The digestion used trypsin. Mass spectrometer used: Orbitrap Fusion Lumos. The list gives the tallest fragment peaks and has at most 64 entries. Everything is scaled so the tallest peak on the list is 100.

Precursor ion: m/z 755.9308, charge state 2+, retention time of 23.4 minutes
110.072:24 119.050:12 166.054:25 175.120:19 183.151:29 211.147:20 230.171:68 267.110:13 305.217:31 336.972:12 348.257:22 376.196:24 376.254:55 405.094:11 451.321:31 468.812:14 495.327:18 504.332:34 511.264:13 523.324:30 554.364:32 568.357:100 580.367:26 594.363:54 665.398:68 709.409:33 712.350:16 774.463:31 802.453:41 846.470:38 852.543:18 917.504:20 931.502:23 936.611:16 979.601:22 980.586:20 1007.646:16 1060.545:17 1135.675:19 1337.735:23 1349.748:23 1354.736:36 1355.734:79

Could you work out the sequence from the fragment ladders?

Charge 2+ and m/z 755.9308 put the neutral mass of the precursor at 1509.847 Da.

Reading from the C-terminal end, the y series starts at water plus a proton (19.018):
y1 451.321: +432.303 = K(+304.21)
y2 580.367: +129.046 = E
y3 709.409: +129.042 = E
y4 846.470: +137.061 = H
y5 917.504: +71.034 = A
Going from the last y ion to the whole peptide (MH+): 593.35 = a gap (residues unknown)

b ladder (N-terminus first), start = proton (1.007):
b1 376.254: +375.247 = A with the terminal +304.21
b2 523.324: +147.070 = F
b3 594.363: +71.039 = A
b4 665.398: +71.035 = A
b5 802.453: +137.055 = H
b6 931.502: +129.049 = E
b7 1060.545: +129.043 = E
Last b ion to MH+ minus water: 432.30 = K(+304.21)

Matched peptide: (+304.21)-AFAAHEEK(+304.21). Calculated mass: 1509.844 Da.

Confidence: 99%
Ion assignments:
m/z 665.398: b(4)
m/z 376.254: b(1)
m/z 594.363: b(3)
m/z 802.453: b(5)
m/z 846.470: y(4)
m/z 709.409: y(3)
m/z 451.321: y(1)
m/z 305.217: whole tag
m/z 774.463: a(5)
m/z 523.324: b(2)
m/z 580.367: y(2)
m/z 110.072: immonium H
m/z 931.502: b(6)
m/z 348.257: a(1)
m/z 917.504: y(5)
m/z 495.327: a(2)
m/z 1060.545: b(7)